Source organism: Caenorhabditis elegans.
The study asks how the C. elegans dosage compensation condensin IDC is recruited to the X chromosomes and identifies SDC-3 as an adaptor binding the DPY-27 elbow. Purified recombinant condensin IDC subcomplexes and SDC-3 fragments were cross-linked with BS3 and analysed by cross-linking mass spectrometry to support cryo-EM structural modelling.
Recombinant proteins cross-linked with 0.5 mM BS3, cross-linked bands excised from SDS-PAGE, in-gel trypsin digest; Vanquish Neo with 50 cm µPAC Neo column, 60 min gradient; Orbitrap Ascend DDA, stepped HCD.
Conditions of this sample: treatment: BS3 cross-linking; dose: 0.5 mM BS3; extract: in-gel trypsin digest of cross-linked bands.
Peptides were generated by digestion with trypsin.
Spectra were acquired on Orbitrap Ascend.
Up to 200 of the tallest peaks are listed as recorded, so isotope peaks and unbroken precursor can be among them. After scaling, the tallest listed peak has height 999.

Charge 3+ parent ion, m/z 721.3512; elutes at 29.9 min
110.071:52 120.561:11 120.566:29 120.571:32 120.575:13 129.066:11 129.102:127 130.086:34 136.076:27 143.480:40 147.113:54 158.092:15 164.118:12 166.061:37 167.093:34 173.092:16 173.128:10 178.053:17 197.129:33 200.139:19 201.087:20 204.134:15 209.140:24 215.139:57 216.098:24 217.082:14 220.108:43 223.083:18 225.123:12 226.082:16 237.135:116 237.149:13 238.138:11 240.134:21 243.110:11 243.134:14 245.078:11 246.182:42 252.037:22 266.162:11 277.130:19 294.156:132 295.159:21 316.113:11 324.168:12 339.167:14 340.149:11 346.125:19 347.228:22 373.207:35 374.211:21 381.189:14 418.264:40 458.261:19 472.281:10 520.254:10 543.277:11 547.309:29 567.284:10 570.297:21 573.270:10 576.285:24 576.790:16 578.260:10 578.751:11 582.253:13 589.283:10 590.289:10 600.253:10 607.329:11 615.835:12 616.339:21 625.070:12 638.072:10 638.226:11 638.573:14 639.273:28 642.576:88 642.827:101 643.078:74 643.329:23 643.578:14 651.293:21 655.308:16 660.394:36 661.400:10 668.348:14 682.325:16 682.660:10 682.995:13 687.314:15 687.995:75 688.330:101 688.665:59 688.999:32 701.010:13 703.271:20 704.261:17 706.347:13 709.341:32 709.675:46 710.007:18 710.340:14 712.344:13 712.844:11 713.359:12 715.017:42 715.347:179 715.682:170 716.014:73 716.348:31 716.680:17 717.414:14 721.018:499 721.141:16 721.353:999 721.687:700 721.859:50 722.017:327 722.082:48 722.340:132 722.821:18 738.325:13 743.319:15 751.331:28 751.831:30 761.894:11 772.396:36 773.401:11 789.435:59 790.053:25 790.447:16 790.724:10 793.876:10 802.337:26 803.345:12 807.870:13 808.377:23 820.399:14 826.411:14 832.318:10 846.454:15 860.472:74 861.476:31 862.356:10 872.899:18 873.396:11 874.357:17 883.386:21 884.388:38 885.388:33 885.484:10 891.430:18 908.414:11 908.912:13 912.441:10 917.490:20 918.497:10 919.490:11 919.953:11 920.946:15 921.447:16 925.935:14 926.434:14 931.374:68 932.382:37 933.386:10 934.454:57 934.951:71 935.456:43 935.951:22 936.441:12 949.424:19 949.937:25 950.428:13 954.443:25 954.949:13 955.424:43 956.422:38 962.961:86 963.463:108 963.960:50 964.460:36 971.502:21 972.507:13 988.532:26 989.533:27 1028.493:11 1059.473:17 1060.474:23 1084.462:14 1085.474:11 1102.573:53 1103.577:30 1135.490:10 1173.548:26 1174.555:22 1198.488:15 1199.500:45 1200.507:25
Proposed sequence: VHSEEYEK[+58.0055]NQAEIEATVK 0.40; or something unlisted 0.60
Precursor neutral mass: 2161.032 Da
Peaks accounted for:
| m/z | ion |
|---|---|
| 110.071 | imm H |
| 129.102 | y1-H2O |
| 130.086 | y1-NH3 |
| 136.076 | imm Y |
| 147.113 | y1 |
| 209.140 | a2 |
| 237.135 | b2 |
| 238.138 | b2 iso1 |
| 246.182 | y2 |
| 324.168 | b3 |
| 346.125 | internal SEE |
| 347.228 | y3 |
| 418.264 | y4 |
| 543.277 | y10-NH3²⁺ |
| 547.309 | y5 |
| 578.751 | b9-H2O²⁺ |
| 582.253 | b5 |
| 660.394 | y6 |
| 661.400 | y6 iso1 |
| 715.347 | p-H2O³⁺ |
| 715.682 | p-H2O³⁺ iso1 |
| 716.014 | p-H2O³⁺ iso2 |
| 716.348 | p-H2O³⁺ iso3 |
| 743.319 | b12-NH3²⁺ |
| 751.831 | b12²⁺ |
| 789.435 | y7 |
| 860.472 | y8 |
| 861.476 | y8 iso1 |
| 874.357 | b7 |
| 908.414 | b15²⁺ |
| 908.912 | b15²⁺ iso1 |
| 954.443 | y16-H2O²⁺ |
| 954.949 | y16-H2O²⁺ iso1 |
| 971.502 | y9-NH3 |
| 972.507 | y9-NH3 iso1 |
| 988.532 | y9 |
| 989.533 | y9 iso1 |
| 1102.573 | y10 |
| 1103.577 | y10 iso1 |